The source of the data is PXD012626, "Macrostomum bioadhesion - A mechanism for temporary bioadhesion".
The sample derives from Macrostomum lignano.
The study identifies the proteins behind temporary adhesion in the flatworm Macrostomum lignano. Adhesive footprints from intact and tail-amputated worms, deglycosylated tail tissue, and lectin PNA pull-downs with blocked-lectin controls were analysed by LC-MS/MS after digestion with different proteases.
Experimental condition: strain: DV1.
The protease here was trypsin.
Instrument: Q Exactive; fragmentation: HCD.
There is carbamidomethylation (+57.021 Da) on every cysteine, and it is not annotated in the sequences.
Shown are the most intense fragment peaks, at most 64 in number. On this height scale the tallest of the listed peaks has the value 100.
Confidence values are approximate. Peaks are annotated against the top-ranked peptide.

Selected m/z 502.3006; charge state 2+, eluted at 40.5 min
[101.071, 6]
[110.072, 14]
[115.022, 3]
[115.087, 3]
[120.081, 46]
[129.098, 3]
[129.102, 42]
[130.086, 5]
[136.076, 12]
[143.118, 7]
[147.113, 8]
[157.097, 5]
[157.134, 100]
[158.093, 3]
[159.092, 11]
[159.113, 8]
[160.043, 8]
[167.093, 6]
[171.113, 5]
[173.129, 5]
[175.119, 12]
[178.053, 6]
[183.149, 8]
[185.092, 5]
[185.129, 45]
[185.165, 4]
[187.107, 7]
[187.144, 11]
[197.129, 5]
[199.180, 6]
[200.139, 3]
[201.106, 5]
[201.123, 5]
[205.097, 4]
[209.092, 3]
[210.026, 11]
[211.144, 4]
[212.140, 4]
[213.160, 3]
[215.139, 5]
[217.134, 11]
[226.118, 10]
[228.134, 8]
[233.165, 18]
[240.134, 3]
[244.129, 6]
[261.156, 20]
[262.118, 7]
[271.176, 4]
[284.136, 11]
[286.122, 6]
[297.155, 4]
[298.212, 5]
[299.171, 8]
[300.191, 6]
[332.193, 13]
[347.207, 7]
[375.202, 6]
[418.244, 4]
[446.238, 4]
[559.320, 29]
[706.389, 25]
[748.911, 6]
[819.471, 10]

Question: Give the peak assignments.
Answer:
y1+ 147.113
y2+ 261.156
y3+ 332.193
y7+ 706.389
y8+ 819.471
b2+ 185.129
b3+ 298.212
b6+ 559.320
y1-H2O+ 129.102
y1-NH3+ 130.086
y2-NH3+ 244.129
a2+ 157.134
int GL-CO 143.118
int GL 171.113
int FG 205.097
int GGL 228.134
int FGG 262.118
int LAN 299.171
int LFGG 375.202
Imm-F 120.081

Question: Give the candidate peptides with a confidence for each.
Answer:
1. AILFGGLANK, 99%